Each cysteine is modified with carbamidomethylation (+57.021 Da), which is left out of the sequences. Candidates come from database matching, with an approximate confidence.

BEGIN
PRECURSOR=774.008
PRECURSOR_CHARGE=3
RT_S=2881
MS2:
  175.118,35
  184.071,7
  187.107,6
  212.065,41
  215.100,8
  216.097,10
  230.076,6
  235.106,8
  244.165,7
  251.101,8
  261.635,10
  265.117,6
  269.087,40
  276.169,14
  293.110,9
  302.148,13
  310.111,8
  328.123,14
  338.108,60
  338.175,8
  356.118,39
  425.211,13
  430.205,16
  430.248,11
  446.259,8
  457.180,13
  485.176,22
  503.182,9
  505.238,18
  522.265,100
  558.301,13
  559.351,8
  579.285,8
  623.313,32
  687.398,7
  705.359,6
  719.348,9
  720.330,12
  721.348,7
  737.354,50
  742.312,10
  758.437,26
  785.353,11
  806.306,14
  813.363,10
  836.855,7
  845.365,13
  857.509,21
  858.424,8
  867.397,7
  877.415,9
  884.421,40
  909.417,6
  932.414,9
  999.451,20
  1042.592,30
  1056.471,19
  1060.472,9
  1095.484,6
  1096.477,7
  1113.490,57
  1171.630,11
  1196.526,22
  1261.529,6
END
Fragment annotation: 175.118 [y1]; 184.071 [a3]; 212.065 [b3]; 216.097 [int NT]; 230.076 [int GGD]; 235.106 [int SF]; 251.101 [int SY]; 261.635 [y4++]; 269.087 [b4]; 276.169 [int FK]; 302.148 [int PGF]; 328.123 [a5]; 338.108 [b5-H2O]; 356.118 [b5]; 425.211 [y3]; 430.205 [int PGFQ]; 485.176 [b6-H2O]; 503.182 [b6]; 505.238 [y4-NH3]; 522.265 [y4]; 623.313 [y5]; 719.348 [y6-H2O]; 720.330 [y6-NH3]; 737.354 [y6]; 785.353 [b9]; 813.363 [y15-CH4SO++]; 836.855 [y15-NH3++]; 845.365 [y15++]; 867.397 [y7-NH3]; 877.415 [y16-CH4SO++]; 884.421 [y7]; 909.417 [y16++]; 932.414 [b10]; 999.451 [y8]; 1056.471 [y9]; 1060.472 [b11]; 1095.484 [y10-H2O]; 1113.490 [y10]; 1196.526 [y11-CH4SO]
Proposed peptides:
  GN(-17.03)GGSFKPGFQM(+15.99)GGDFNTPSYR 70%

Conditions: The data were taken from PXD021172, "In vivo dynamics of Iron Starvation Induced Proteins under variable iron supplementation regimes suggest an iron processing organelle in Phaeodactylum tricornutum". Sampled organism(s): Phaeodactylum tricornutum. Experimental condition: material: cells. Enzymatic digestion was performed using trypsin. The instrument in this experiment was Q Exactive Plus.